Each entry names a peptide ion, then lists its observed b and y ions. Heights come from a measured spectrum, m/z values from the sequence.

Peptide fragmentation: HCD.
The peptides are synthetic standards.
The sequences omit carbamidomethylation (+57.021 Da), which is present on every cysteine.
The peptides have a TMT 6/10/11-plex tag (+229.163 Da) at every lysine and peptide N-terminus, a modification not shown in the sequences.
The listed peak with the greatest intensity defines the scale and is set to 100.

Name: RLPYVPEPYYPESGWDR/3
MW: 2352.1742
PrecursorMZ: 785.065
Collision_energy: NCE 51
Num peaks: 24
175.12 100 y1
193.64 37 b1^2+
250.18 6 b2^2+
290.15 9 y2
298.71 21 b3^2+
380.24 29 b4^2+
386.27 79 b1
429.77 11 b5^2+
476.23 3 y3
478.30 7 b6^2+
499.36 11 b2
533.25 9 y4
542.82 5 b7^2+
591.35 2 b8^2+
596.41 11 b3
620.28 31 y5
749.32 11 y6
759.47 37 b4
846.37 20 y7
858.54 10 b5
1009.44 3 y8
1084.64 4 b7
1172.50 1 y9
1269.55 2 y10

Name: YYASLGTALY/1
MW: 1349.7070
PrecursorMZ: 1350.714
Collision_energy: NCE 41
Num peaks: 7
393.23 100 b1
556.30 69 b2
627.33 57 b3
714.37 44 b4
827.45 8 b5
884.47 19 b6
985.52 4 b7

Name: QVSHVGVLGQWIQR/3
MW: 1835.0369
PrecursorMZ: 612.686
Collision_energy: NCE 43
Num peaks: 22
175.12 22 y1
303.18 5 y2
341.20 53 b4^2+
358.23 43 b1
390.73 8 b5^2+
416.26 5 y3
419.24 26 b6^2+
457.30 41 b2
468.78 3 b7^2+
525.32 2 b8^2+
544.33 100 b3
553.83 1 b9^2+
602.34 7 y4
681.39 21 b4
730.40 2 y5
780.46 1 b5
787.42 17 y6
837.48 2 b6
900.51 13 y7
999.57 3 y8
1056.59 16 y9
1155.66 3 y10

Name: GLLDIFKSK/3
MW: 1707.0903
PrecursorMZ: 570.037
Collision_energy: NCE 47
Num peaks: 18
287.19 42 b1
376.28 27 y1
400.28 40 b2
410.79 3 y3^2+
463.31 39 y2
484.32 5 y4^2+
513.36 17 b3
540.86 15 y5^2+
598.38 4 y6^2+
623.40 3 b7^2+
628.39 100 b4
654.92 4 y7^2+
741.47 16 b5
820.57 5 y3
888.54 8 b6
967.63 4 y4
1080.72 1 y5
1195.75 2 y6

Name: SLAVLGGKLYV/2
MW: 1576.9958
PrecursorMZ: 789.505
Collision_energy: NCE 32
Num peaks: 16
317.20 32 b1
430.29 34 b2
501.32 65 b3
592.89 49 b8^2+
600.39 77 b4
649.43 83 b9^2+
713.48 40 b5
730.97 100 b10^2+
770.50 11 b6
808.51 14 y5
827.52 6 b7
865.53 62 y6
978.62 60 y7
1077.69 29 y8
1148.72 26 y9
1261.81 16 y10

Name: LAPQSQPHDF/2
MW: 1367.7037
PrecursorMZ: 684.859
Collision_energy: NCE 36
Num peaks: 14
166.09 4 y1
343.25 31 b1
414.29 100 b2
418.17 30 y3
511.34 5 b3
515.22 34 y4
544.81 6 b8^2+
602.32 11 b9^2+
639.40 43 b4
726.43 49 b5
730.32 2 y6
854.49 89 b6
955.43 7 y8
1026.46 3 y9

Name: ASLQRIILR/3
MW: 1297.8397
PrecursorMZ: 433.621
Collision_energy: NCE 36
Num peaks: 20
175.12 100 y1
201.15 1 y3^2+
257.69 2 y4^2+
288.20 27 y2
301.21 16 b1
335.74 5 y5^2+
388.24 80 b2
393.25 66 b5^2+
399.77 4 y6^2+
401.29 49 y3
449.79 37 b6^2+
456.31 4 y7^2+
499.83 17 y8^2+
501.32 57 b3
506.33 55 b7^2+
514.37 55 y4
562.87 32 b8^2+
629.38 18 b4
898.57 1 b6
1011.65 2 b7

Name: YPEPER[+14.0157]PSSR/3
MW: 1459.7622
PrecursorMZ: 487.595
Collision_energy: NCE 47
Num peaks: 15
175.12 33 y1
223.62 4 y4^2+
262.15 6 y2
308.68 10 y5^2+
349.18 12 y3
393.23 100 b1
421.73 24 y7^2+
446.24 62 y4
486.25 1 y8^2+
490.29 5 b2
534.78 13 y9^2+
600.32 1 b8^2+
619.33 28 b3
842.45 1 y7
845.42 2 b5

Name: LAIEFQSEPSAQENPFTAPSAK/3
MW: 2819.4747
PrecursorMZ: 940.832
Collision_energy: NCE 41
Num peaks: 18
316.20 4 y4^2+
343.25 20 b1
376.28 26 y1
402.24 2 y6^2+
414.29 33 b2
447.31 16 y2
527.38 24 b3
534.34 13 y3
631.40 100 y4
656.42 49 b4
702.43 21 y5
803.49 32 b5
931.55 21 b6
950.55 4 y7
1018.58 10 b7
1047.60 10 y8
1147.62 17 b8
1161.65 2 y9